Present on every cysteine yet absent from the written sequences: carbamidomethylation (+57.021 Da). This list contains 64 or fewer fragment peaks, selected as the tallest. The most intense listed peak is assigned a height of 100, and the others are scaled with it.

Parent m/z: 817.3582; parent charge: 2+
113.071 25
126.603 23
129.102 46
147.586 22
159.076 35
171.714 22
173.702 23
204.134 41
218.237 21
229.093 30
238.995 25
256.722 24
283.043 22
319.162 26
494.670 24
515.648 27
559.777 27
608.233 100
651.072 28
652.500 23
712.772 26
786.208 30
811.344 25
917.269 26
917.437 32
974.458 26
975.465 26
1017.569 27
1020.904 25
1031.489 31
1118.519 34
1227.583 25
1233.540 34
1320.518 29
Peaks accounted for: 129.102 [y1-H2O+] | 159.076 [b2+] | 204.134 [y2+] | 319.162 [y3+] | 608.233 [y5+] | 917.437 [y8+] | 974.458 [y9+] | 975.465 [y9+ isotope] | 1031.489 [y10+] | 1118.519 [y11+] | 1233.540 [y12+]
Best hit: GTGQGDSGGPLVCEDGK (confident, 99%)
Monoisotopic mass: 1632.7050 Da; Precursor error: -1.9 ppm; Explained intensity: 43%; Bonds covered: 9 of 16; Source protein: trypsin (si:ch211-212d10.1, A0A671UG77); Protein positions: 239-255; Measured neutral mass: 1632.702 Da; Residues whose order the peaks leave open: G1-T2, G3-G5, P10-V12, C13-E14, G16-K17

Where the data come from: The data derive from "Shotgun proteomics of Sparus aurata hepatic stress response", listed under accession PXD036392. The sample is from Sparus aurata. Sample conditions: material: liver; trial: net handling; time: 45 days. Protease used: trypsin. Mass spectrometer used: Q Exactive.